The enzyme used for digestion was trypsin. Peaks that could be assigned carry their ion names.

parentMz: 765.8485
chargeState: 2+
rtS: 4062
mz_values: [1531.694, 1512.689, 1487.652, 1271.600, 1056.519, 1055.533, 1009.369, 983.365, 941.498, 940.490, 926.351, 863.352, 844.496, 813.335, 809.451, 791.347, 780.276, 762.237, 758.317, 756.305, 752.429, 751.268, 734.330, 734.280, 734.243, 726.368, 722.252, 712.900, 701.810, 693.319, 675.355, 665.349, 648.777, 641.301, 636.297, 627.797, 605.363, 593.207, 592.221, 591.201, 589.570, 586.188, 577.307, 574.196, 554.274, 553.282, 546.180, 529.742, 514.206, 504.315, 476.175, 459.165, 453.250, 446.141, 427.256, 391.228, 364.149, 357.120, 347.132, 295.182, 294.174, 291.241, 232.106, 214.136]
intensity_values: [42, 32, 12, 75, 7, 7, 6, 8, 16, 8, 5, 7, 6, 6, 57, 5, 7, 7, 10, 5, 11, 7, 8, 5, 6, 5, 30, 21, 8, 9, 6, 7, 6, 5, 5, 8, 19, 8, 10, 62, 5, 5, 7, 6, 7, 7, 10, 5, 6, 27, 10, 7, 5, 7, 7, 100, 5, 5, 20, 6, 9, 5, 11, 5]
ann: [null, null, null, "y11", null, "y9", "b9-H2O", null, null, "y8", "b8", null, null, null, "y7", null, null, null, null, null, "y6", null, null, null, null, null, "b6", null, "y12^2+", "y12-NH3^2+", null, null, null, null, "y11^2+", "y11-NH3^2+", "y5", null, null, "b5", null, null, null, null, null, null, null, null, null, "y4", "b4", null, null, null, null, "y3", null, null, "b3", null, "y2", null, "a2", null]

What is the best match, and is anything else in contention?
  (cam)-AMSEDMGFTIPFK (prob. 0.85)
  anything else (prob. 0.15)